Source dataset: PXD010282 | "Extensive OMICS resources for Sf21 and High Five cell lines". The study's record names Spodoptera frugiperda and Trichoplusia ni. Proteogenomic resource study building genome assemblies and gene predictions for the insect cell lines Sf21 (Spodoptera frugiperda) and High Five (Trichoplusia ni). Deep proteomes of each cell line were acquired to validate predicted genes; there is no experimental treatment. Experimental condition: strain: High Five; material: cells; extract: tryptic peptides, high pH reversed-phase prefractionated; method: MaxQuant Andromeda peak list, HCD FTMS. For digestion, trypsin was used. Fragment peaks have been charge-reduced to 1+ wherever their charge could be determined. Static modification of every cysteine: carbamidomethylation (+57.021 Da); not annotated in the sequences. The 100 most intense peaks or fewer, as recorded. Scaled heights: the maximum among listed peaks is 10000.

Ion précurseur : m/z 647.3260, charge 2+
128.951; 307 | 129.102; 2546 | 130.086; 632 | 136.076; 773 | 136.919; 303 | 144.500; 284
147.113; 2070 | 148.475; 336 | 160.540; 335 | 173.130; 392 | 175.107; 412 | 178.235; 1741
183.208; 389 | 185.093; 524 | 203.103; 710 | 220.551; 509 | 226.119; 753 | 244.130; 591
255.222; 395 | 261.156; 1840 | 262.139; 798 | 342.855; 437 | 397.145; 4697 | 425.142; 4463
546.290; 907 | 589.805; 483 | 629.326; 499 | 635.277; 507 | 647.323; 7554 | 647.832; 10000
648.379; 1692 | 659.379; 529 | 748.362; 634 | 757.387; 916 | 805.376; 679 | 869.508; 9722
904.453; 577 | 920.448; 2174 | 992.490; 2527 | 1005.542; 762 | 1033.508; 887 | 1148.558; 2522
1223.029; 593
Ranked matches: {"DDGHPIIGVENK": 0.99}
PTMs: none
Precursor mass error: +1.1 ppm
Share of listed intensity explained: 55%
Peak assignments: 147.113 [y1]; 261.156 [y2]; 546.290 [y5]; 659.379 [y6]; 869.508 [y8]; 589.805 [y11++]; 425.142 [b4]; 635.277 [b6]; 748.362 [b7]; 805.376 [b8]; 904.453 [b9]; 129.102 [y1-H2O]; 130.086 [y1-NH3]; 244.130 [y2-NH3]; 397.145 [a4]; 647.323 [prec++]